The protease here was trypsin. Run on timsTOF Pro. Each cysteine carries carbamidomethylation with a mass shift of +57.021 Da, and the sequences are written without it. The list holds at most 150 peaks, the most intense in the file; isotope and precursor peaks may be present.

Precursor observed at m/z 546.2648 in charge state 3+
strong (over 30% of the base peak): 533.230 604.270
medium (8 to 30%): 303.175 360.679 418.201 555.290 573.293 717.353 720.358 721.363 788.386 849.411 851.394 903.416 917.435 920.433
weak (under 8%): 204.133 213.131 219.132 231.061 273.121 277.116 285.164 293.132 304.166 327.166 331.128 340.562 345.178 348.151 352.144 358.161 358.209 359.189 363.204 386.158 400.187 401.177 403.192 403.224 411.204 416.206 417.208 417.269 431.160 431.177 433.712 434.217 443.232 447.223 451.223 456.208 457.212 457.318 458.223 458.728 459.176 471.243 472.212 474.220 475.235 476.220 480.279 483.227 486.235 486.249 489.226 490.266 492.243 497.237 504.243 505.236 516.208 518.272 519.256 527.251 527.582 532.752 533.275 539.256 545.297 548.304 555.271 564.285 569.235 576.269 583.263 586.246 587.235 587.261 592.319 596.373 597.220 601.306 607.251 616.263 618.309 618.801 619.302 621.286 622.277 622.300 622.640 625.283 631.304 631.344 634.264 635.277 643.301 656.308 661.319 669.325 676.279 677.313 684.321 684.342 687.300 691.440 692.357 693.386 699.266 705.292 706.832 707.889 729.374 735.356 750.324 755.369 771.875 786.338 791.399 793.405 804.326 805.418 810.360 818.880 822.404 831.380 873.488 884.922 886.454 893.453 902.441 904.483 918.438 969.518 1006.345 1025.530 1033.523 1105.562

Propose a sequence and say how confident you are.
SKEEVFEALADDGAR
Estimated probability: 99%

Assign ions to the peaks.
internal DD: 231.061
internal FE: 277.116
y3: 303.175
b3-H2O: 327.166
b3: 345.178
internal EEV: 358.161
b6²⁺: 360.679
y4-H2O: 400.187
y4-NH3: 401.177
b7-H2O²⁺: 416.206
y4: 418.201
internal VFEA: 447.223
b4-H2O: 456.208
b4: 474.220
y5-NH3: 516.208
y10²⁺: 532.752
y5: 533.230
a5: 545.297
b5-H2O: 555.271
b5: 573.293
y6-NH3: 587.235
y6: 604.270
y7: 717.353
b6: 720.358
b6+i: 721.363
y8: 788.386
b7-H2O: 831.380
b7: 849.411
b8-H2O: 902.441
b8-NH3: 903.416
y9: 917.435
y9+i: 918.438
b8: 920.433
b9: 1033.523

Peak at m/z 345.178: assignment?
m/z 345.178 is assigned as b3, that is, the first 3 residues (SKE), charge 1+.

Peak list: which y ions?
y3, y4, y5, y6, y7, y8, y9 and y10.